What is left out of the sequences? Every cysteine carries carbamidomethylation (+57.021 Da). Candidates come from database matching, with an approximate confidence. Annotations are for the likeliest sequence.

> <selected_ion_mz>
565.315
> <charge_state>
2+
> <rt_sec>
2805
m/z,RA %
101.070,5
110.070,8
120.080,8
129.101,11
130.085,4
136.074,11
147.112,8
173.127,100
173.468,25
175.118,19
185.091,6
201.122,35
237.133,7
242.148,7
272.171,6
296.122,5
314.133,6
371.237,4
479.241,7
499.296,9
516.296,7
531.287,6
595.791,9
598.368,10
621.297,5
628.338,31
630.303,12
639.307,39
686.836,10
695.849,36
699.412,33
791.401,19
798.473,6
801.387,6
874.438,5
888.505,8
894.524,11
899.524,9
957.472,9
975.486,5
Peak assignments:
m/z 175.118: y1 +R
m/z 272.171: y2 +P
m/z 371.237: y3 +V
m/z 499.296: y4 +Q
m/z 598.368: y5 +V
m/z 699.412: y6 +T
m/z 798.473: y7 +V
m/z 899.524: y8 +T
m/z 314.133: b3-H2O
m/z 101.070: Q immonium
Sequence: ETTVTVQVPR - firm
Monoisotopic mass: 1128.6139 Da
Bond coverage: 8 of 9
Order not shown by the fragments: E1-T2

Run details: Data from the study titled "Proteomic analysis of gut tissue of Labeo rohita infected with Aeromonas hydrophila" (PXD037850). The sample was prepared from Labeo rohita. Conditions of this sample: material: intestine tissue; treatment: vehicle (PBS injection); time: 48 hours post infection. Proteins were cut into peptides with trypsin. The instrument was Orbitrap Fusion, and the fragmentation method was HCD.